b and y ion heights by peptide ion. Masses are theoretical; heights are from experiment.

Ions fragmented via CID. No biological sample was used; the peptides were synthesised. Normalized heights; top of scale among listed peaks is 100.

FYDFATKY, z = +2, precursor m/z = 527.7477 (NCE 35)
BEGIN PEAKS
182.081 ... 13 y1
310.176 ... 8 y2
311.139 ... 24 b2
411.224 ... 11 y3
426.166 ... 18 b3
437.211 ... 5 b7^2+
454.213 ... 1 y7^2+
482.261 ... 13 y4
573.234 ... 5 b4
629.329 ... 21 y5
644.271 ... 10 b5
744.356 ... 100 y6
745.319 ... 54 b6
873.414 ... 36 b7
907.420 ... 9 y7
END PEAKS

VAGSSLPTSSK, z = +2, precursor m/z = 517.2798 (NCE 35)
BEGIN PEAKS
171.113 ... 16 b2
228.134 ... 4 b3
234.145 ... 2 y2
260.142 ... 2 y5^2+
315.166 ... 7 b4
316.684 ... 2 y6^2+
321.177 ... 5 y3
360.200 ... 2 y7^2+
402.198 ... 6 b5
403.716 ... 3 y8^2+
422.225 ... 4 y4
432.227 ... 9 y9^2+
467.746 ... 9 y10^2+
612.335 ... 2 b7
632.361 ... 22 y6
713.383 ... 1 b8
719.393 ... 28 y7
800.415 ... 1 b9
806.425 ... 9 y8
863.447 ... 100 y9
887.447 ... 3 b10
934.484 ... 15 y10
END PEAKS

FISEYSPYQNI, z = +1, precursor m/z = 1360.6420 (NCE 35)
BEGIN PEAKS
634.320 ... 100 y5
640.298 ... 2 b5
721.352 ... 41 y6
727.330 ... 4 b6
824.383 ... 4 b7
884.415 ... 10 y7
987.446 ... 12 b8
1013.457 ... 6 y8
1100.490 ... 29 y9
1115.504 ... 41 b9
1213.573 ... 6 y10
1229.547 ... 41 b10
END PEAKS

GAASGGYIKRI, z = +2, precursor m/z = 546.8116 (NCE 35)
BEGIN PEAKS
200.103 ... 5 b3
287.135 ... 7 b4
288.203 ... 16 y2
344.156 ... 3 b5
346.726 ... 4 y5^2+
375.237 ... 4 y6^2+
403.748 ... 19 y7^2+
416.298 ... 21 y3
447.264 ... 76 y8^2+
481.264 ... 100 b10^2+
482.782 ... 87 y9^2+
518.301 ... 16 y10^2+
529.382 ... 64 y4
564.241 ... 3 b7
677.325 ... 5 b8
692.445 ... 13 y5
749.467 ... 21 y6
805.420 ... 3 b9
806.488 ... 40 y7
893.520 ... 23 y8
964.557 ... 5 y9
END PEAKS

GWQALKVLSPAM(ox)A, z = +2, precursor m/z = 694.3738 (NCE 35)
BEGIN PEAKS
237.090 ... 3 y2
308.127 ... 3 y3
405.180 ... 30 y4
443.204 ... 2 b4
492.212 ... 87 y5
556.288 ... 8 b5
572.823 ... 3 y11^2+
576.332 ... 2 b11^2+
605.296 ... 8 y6
649.850 ... 25 b12^2+
665.863 ... 2 y12^2+
704.365 ... 2 y7
783.451 ... 4 b7
832.460 ... 6 y8
896.535 ... 100 b8
945.544 ... 3 y9
983.567 ... 42 b9
1016.581 ... 3 y10
1151.657 ... 2 b11
END PEAKS

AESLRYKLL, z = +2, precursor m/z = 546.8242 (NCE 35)
BEGIN PEAKS
201.087 ... 6 b2
245.186 ... 11 y2
288.119 ... 2 b3
373.281 ... 2 y3
424.735 ... 4 b7^2+
446.784 ... 27 y7^2+
481.277 ... 100 b8^2+
511.306 ... 4 y8^2+
536.344 ... 2 y4
557.304 ... 5 b5
692.445 ... 5 y5
720.367 ... 4 b6
805.529 ... 3 y6
848.462 ... 32 b7
892.561 ... 13 y7
961.547 ... 2 b8
END PEAKS

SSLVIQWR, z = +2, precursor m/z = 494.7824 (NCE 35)
BEGIN PEAKS
175.119 ... 6 y1
288.155 ... 18 b3
351.208 ... 2 y5^2+
361.198 ... 23 y2
387.224 ... 48 b4
451.266 ... 3 y7^2+
489.257 ... 28 y3
500.308 ... 3 b5
602.341 ... 100 y4
628.366 ... 11 b6
701.409 ... 42 y5
814.493 ... 17 y6
END PEAKS

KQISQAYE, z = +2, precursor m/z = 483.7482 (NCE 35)
BEGIN PEAKS
148.060 ... 24 y1
257.161 ... 3 b2
293.171 ... 2 b5^2+
311.124 ... 50 y2
328.690 ... 3 b6^2+
370.245 ... 45 b3
382.161 ... 17 y3
410.222 ... 35 b7^2+
457.277 ... 9 b4
510.219 ... 7 y4
585.336 ... 24 b5
597.251 ... 37 y5
656.373 ... 74 b6
710.336 ... 8 y6
819.436 ... 100 b7
END PEAKS

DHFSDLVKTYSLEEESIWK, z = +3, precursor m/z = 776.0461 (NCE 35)
BEGIN PEAKS
253.093 ... 13 b2
333.192 ... 7 y2
400.162 ... 9 b3
446.276 ... 2 y3
487.194 ... 2 b4
517.264 ... 1 y8^2+
522.261 ... 4 b9^2+
533.308 ... 10 y4
602.221 ... 8 b5
603.793 ... 7 b10^2+
642.311 ... 2 y10^2+
647.309 ... 5 b11^2+
662.351 ... 13 y5
692.835 ... 4 y11^2+
703.851 ... 9 b12^2+
715.305 ... 13 b6
756.883 ... 44 y12^2+
768.372 ... 3 b13^2+
791.393 ... 18 y6
806.417 ... 8 y13^2+
814.373 ... 35 b7
832.894 ... 5 b14^2+
862.959 ... 15 y14^2+
897.415 ... 12 b15^2+
920.436 ... 38 y7
940.931 ... 6 b16^2+
942.468 ... 9 b8
963.988 ... 49 y16^2+
997.473 ... 8 b17^2+
1033.520 ... 16 y8
1037.523 ... 100 y17^2+
1043.516 ... 3 b9
1090.513 ... 6 b18^2+
1106.052 ... 1 y18^2+
1120.552 ... 27 y9
1206.579 ... 3 b10
1283.615 ... 13 y10
1293.611 ... 1 b11
1384.663 ... 13 y11
1512.758 ... 2 y12
END PEAKS

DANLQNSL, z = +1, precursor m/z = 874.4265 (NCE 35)
BEGIN PEAKS
301.114 ... 11 b3
414.198 ... 31 b4
461.235 ... 30 y4
542.257 ... 40 b5
574.320 ... 16 y5
656.300 ... 47 b6
688.362 ... 20 y6
743.332 ... 100 b7
759.400 ... 3 y7
END PEAKS

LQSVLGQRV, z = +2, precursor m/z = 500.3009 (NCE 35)
BEGIN PEAKS
242.150 ... 41 b2
274.187 ... 7 y2
329.182 ... 8 b3
402.246 ... 5 y3
428.250 ... 11 b4
441.761 ... 32 b8^2+
443.759 ... 7 y8^2+
459.267 ... 49 y4
541.334 ... 10 b5
572.352 ... 42 y5
598.356 ... 2 b6
671.420 ... 14 y6
726.414 ... 3 b7
758.452 ... 100 y7
END PEAKS